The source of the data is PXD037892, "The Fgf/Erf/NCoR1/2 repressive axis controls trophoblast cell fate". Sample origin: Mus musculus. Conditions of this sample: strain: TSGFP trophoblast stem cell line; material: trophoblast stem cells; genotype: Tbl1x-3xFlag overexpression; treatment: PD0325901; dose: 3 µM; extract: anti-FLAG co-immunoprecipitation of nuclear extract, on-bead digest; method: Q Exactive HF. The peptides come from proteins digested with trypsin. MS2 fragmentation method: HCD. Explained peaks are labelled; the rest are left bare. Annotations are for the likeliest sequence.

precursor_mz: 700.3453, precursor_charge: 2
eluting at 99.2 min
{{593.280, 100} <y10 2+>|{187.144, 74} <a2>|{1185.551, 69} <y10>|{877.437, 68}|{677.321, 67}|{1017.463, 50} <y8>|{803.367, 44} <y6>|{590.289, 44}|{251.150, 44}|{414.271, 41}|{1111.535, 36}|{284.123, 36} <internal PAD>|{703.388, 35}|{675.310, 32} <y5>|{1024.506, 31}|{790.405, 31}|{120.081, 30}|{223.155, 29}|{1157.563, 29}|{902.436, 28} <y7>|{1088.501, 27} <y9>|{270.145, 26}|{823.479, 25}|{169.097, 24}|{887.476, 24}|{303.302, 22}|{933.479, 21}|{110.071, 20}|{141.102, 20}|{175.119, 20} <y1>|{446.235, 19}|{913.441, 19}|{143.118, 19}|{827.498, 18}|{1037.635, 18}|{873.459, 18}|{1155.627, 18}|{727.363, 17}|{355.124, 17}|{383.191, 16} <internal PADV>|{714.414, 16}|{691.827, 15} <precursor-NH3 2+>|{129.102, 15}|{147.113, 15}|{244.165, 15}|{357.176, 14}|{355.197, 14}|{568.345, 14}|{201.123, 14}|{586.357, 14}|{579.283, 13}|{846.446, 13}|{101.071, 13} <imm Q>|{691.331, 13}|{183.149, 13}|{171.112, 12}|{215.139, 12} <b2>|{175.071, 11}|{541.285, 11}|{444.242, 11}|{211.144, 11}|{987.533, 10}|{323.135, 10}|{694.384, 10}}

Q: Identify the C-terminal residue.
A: Arginine, i.e. R.

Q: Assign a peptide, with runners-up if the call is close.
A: TLPADVQSYYSR, 0.99

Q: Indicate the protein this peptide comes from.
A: SR-related CTD-associated factor 11 (Scaf11, E9PZM7), residues 1170 to 1181.

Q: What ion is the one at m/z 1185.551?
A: mz=1185.551; ion=y10; description=the last 10 residues (PADVQSYYSR), charge 1+

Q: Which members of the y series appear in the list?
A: y1, y5, y6, y7, y8, y9 and y10.